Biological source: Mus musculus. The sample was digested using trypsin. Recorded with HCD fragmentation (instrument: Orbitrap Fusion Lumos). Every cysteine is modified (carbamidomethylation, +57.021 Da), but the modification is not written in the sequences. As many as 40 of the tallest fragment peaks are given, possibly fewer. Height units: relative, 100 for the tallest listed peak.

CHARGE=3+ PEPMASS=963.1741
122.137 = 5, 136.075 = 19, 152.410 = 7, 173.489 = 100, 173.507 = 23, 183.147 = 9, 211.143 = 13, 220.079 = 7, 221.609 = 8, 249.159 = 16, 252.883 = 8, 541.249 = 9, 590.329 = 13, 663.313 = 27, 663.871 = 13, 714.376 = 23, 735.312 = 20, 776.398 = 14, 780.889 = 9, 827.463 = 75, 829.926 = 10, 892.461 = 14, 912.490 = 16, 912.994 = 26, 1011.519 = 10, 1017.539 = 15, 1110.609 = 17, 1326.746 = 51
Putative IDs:
* LRDETVLPSVCYQPLVQLLCQEVK: 90%
Modified residues: only the fixed ones; Molecular formula: C127H211N33O39S2; Calculated monoisotopic mass: 2886.4983 Da; Intensity explained: 50%; Bonds covered: 7 of 23; Protein match: Ras GTPase-activating protein 4 (Rasa4, Q6PFQ7); Protein positions: 257-280; Taxon: Mus musculus; Neutral mass: 2886.500 Da; Order not shown by the fragments: L1-V6, P8-V10, C11-Q13, P14-V16, Q17-L18, C20-K24
Fragment assignments:
- 663.313: y5+
- 776.398: y6+
- 1017.539: y8+
- 1326.746: y11+
- 663.871: y11++
- 714.376: b6+
- 827.463: b7+
- 1110.609: b10+
- 211.143: LP internal
- 735.312: PSVCYQ internal
- 136.075: imm(Y)